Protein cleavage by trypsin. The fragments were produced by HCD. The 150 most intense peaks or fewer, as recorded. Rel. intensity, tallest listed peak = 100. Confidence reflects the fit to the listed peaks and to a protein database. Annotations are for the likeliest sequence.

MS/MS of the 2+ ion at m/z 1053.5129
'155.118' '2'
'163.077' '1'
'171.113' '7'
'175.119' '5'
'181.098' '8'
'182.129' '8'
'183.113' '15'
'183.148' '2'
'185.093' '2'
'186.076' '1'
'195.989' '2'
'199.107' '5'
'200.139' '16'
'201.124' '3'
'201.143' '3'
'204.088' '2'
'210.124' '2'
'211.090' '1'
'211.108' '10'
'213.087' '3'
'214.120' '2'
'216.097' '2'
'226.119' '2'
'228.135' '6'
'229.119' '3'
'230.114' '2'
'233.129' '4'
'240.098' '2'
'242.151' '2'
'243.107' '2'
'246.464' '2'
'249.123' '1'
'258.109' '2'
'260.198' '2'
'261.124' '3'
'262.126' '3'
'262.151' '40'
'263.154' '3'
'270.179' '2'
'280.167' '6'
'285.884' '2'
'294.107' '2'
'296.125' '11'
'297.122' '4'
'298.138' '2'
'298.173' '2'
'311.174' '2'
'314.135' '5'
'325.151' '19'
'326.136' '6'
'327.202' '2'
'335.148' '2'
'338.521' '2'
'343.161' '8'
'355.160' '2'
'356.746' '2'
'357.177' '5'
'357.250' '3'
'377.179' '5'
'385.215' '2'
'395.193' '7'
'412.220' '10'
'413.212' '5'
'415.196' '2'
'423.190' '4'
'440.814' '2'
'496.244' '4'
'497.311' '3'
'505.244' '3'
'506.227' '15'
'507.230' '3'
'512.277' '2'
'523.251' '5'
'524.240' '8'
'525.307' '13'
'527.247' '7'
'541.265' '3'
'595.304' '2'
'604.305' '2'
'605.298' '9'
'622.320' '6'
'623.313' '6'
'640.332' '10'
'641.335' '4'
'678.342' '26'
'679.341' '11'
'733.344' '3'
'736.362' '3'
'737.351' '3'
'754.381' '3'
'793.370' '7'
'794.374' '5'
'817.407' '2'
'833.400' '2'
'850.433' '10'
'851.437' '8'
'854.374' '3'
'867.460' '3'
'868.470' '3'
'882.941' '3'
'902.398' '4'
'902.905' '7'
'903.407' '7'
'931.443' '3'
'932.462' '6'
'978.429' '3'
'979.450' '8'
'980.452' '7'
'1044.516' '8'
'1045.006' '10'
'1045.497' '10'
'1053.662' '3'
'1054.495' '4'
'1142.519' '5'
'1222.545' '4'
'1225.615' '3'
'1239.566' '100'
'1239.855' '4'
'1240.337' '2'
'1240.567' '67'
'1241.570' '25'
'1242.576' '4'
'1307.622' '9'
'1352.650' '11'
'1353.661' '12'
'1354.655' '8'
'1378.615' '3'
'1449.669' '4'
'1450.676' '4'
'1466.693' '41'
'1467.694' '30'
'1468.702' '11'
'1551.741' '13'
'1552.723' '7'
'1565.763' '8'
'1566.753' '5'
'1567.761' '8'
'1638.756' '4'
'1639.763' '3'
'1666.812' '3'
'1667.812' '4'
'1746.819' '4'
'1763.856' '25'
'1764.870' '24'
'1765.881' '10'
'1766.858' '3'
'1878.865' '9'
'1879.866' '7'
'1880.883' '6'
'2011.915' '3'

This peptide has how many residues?
Number of residues: 18.

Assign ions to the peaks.
175.119 is y1 +R, 262.151 is y2 +S, 377.179 is y3 +D, 678.342 is y6 +STL, 793.370 is y7 +D, 979.450 is y8 +W, 1142.519 is y9 +Y, 1239.566 is y10 +P, 1352.650 is y11 +L, 1466.693 is y12 +N, 1565.763 is y13 +V, 1666.812 is y14 +T, 1763.856 is y15 +P, 228.135 is b2 +QV, 343.161 is b3 +D, 541.265 is b5 +PT, 640.332 is b6 +V, 754.381 is b7 +N, 867.460 is b8 +L, 1222.545 is y10-NH3, 1449.669 is y12-NH3, 931.443 is y16-NH3++, 210.124 is b2-H2O, 211.108 is b2-NH3, 325.151 is b3-H2O, 326.136 is b3-NH3, 423.190 is b4-NH3, 523.251 is b5-H2O, 524.240 is b5-NH3, 622.320 is b6-H2O, 736.362 is b7-H2O, 737.351 is b7-NH3, 850.433 is b8-NH3, 200.139 is a2, 1044.516 is precursor-H2O++, 171.113 is internal PT-CO, 181.098 is internal PT-H2O, 183.113 is internal TV-H2O, 185.093 is internal DP-CO, 199.107 is internal PT, 201.124 is internal TV, 213.087 is internal DP, 214.120 is internal VN, 229.119 is internal LD, 233.129 is internal PY-CO, 261.124 is internal PY, 296.125 is internal DPT-H2O, 314.135 is internal DPT, 327.202 is internal VNL, 412.220 is internal PTVN, 525.307 is internal PTVNL, 201.143 is a2 isotope, 263.154 is y2 isotope, 641.335 is b6 isotope, 679.341 is y6 isotope, 794.374 is y7 isotope, 851.437 is b8-NH3 isotope, 868.470 is b8 isotope, 980.452 is y8 isotope, 1240.567 is y10 isotope, 1241.570 is y10 2nd isotope, 1242.576 is y10 3rd isotope, 1353.661 is y11 isotope, 1354.655 is y11 2nd isotope, 1450.676 is y12-NH3 isotope, 1467.694 is y12 isotope, 1468.702 is y12 2nd isotope, 1566.753 is y13 isotope, 1567.761 is y13 2nd isotope, 1667.812 is y14 isotope, 1764.870 is y15 isotope, 1765.881 is y15 2nd isotope

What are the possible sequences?
QVDPTVNLPYWDSTLDSR (prob. 99%)

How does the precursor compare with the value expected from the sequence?
The theoretical value, m/z 1053.5106, yields a relative error of +2.2 ppm.

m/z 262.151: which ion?
m/z: 262.151 | Ion: y2 | Description: the last 2 residues (SR), charge 1+

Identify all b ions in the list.
b2, b3, b5, b6, b7 and b8.

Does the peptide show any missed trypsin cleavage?
Count: 0.